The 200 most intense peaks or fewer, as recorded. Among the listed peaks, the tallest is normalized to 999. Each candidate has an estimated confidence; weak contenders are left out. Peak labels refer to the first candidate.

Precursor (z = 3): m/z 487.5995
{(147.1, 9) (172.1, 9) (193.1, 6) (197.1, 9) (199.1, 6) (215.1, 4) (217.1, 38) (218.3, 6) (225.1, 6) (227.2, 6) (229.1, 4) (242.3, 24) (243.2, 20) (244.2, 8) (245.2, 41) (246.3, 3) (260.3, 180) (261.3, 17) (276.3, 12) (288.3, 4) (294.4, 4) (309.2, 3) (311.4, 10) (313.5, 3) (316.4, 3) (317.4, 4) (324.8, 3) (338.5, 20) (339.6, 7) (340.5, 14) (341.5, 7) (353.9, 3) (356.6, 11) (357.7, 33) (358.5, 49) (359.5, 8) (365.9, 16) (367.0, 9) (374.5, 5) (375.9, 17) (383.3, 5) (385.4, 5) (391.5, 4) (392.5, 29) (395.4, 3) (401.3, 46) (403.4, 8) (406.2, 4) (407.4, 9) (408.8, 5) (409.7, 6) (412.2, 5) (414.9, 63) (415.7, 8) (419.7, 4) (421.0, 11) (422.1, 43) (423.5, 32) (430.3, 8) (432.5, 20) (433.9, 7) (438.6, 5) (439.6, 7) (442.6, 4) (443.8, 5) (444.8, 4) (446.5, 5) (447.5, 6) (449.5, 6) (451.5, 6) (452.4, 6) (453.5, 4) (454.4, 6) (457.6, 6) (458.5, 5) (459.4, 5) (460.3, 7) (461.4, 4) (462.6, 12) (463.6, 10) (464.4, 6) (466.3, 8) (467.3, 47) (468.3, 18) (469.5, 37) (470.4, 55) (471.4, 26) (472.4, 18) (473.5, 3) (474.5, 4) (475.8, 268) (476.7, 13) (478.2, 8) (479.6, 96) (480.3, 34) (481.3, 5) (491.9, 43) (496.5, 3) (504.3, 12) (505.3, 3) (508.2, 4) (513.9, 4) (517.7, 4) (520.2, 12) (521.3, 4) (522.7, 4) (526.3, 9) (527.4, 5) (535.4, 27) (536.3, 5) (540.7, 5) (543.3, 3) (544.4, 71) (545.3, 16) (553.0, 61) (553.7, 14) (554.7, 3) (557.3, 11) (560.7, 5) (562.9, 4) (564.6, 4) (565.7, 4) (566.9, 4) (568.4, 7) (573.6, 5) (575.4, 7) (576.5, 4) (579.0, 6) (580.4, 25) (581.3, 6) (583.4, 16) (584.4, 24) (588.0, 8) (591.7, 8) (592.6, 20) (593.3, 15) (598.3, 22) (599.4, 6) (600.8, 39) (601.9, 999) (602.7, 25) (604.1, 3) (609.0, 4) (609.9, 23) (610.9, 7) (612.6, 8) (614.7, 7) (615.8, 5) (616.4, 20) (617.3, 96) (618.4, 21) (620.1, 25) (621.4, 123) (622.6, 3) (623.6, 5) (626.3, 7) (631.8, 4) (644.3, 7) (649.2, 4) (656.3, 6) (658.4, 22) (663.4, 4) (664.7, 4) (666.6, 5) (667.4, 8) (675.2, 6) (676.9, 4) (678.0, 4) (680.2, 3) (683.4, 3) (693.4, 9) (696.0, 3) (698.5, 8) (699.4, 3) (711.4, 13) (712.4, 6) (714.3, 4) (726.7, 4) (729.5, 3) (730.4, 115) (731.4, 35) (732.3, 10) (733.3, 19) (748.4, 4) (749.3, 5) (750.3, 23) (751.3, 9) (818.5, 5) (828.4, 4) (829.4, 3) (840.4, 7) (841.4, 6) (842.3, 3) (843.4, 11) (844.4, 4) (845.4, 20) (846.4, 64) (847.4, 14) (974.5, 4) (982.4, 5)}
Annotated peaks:
432.5 → y8++
467.3 → b4-H2O
468.3 → b4-H2O 13C
479.6 → y9-H2O++
535.4 → b9++
580.4 → b5-H2O
581.3 → b5-H2O 13C
598.3 → b5
599.4 → b5 13C
609.9 → y11++
621.4 → y6
622.6 → y6 13C
750.3 → y7
751.3 → y7 13C
Rank 1: EILELLETQGSTK
Est. probability: 99%
Alternatives: none
Mods: none
Molecular formula: C63H109N15O24
Mass error: -0.2 ppm
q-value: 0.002
Organism: Bemisia tabaci
Neutral mass: 1459.777 Da
Stretches of unproven order: E1-I2, L3-L5, T8-Q9, G10-K13

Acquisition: The biological material was derived from Bemisia tabaci. Recorded for this sample: material: whole adult insects; medium: cotton seedlings. The protein sample was treated with trypsin for digestion. Acquisition instrument: LTQ Orbitrap Velos. Fragment m/z values are accurate only to about 0.5.